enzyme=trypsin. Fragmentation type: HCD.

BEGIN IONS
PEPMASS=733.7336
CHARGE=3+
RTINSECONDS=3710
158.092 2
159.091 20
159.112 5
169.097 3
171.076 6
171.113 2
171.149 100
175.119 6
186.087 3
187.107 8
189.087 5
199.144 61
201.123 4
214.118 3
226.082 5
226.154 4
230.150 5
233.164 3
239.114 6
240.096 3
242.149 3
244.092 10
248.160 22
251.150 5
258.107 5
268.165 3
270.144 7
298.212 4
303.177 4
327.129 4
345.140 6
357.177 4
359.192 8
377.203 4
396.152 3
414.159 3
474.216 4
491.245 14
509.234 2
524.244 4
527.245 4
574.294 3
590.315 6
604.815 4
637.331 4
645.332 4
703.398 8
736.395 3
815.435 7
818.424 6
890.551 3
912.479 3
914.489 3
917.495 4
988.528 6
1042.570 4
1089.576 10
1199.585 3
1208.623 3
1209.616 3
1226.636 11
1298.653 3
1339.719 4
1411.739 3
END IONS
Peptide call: VVVSTSSSLLHTAVDLVNETK
Confidence: 99%
Calculated monoisotopic mass: 2198.1794 Da; Share of listed intensity explained: 73%; Order not shown by the fragments: S4-L9, T20-K21
Fragment annotation:
y2 248.16
y3 377.20
y4 491.25
y5 590.32
y6 703.40
y7 818.42
y8 917.50
y9 988.53
y10 1089.58
y11 1226.64
y12 1339.72
b2 199.14
b3 298.21
y2-H2O 230.15
y3-H2O 359.19
y4-NH3 474.22
y11-H2O 1208.62
y11-NH3 1209.62
y11-H2O 2+ 604.82
a2 171.15
int(VS-CO) 159.11
int(VS-H2O) 169.10
int(ST-H2O) 171.08
int(AV) 171.11
int(VS) 187.11
int(ST) 189.09
int(SL) 201.12
int(VN) 214.12
int(NE-H2O) 226.08
int(HT) 239.11
int(NE) 244.09
int(LH) 251.15
int(NET-H2O) 327.13
int(NET) 345.14